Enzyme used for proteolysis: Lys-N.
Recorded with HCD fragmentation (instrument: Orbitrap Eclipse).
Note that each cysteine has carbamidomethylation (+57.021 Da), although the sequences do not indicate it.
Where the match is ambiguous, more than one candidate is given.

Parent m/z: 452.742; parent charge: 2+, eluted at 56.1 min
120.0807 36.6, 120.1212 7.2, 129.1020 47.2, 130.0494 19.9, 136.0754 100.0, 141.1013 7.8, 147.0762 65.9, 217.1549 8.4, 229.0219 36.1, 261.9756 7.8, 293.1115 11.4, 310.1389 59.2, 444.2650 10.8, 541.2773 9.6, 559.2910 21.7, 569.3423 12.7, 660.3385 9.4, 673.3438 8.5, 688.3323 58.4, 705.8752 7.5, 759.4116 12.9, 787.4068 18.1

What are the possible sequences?
KALMDEVV, 99%

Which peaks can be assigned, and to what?
217.1549: y2, 444.2650: b4, 541.2773: b5-H2O, 559.2910: b5, 660.3385: a6, 688.3323: b6, 759.4116: a7, 787.4068: b7